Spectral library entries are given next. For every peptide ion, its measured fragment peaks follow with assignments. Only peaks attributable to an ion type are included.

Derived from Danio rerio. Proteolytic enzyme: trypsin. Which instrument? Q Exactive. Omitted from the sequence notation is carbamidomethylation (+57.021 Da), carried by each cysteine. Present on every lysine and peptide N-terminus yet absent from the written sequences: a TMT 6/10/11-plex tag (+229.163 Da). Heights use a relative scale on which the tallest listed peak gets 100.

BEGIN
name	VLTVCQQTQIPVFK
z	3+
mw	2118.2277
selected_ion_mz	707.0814
| peak_mz | RA | ion |
| ----- | ----- | ----- |
| 719.47 | 100 | y4 |
| 642.44 | 76 | b4 |
| 523.34 | 73 | y2 |
| 376.28 | 68 | y1 |
| 543.37 | 57 | b3 |
| 230.17 | 55 | tag ion |
| 120.08 | 22 | immonium F |
| 930.53 | 19 | b6 |
| 622.41 | 18 | y3 |
| 442.32 | 16 | b2 |
| 301.25 | 14 | a1 |
END
Estimated probability: 99%